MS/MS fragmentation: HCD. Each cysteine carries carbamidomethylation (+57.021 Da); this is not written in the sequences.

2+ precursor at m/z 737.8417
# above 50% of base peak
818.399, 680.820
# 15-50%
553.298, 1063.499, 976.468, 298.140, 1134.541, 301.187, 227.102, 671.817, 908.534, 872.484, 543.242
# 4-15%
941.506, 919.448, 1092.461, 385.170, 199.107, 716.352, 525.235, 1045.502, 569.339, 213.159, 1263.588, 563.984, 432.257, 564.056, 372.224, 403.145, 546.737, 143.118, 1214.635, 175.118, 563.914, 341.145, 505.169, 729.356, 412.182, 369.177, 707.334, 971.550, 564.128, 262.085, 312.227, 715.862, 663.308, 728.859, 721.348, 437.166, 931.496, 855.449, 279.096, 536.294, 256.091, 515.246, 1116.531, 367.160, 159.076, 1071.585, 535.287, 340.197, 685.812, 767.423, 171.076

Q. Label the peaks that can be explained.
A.
159.076 → internal-AS
175.118 → y1
199.107 → internal-TP
227.102 → internal-PE
298.140 → internal-PEA
341.145 → b3
385.170 → internal-PEAS
412.182 → b4
432.257 → y4
543.242 → internal-PEASGT
671.817 → y14-H2O(2+)
680.820 → y14(2+)
721.348 → y7
818.399 → y8
919.448 → y9
976.468 → y10
1063.499 → y11
1116.531 → y12-H2O
1134.541 → y12
1263.588 → y13

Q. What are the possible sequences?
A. [Carbamyl]-APEASGTPSSDAVSR (0.99)

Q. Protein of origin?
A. Coronin-1A (CORO1A, P31146), residues 418 to 432.

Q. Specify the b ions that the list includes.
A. b3 and b4.

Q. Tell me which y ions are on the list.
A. y1, y4, y7, y8, y9, y10, y11, y12, y13 and y14.

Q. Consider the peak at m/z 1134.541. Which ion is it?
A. m/z 1134.541 represents y12, namely the last 12 residues (ASGTPSSDAVSR), charge 1+.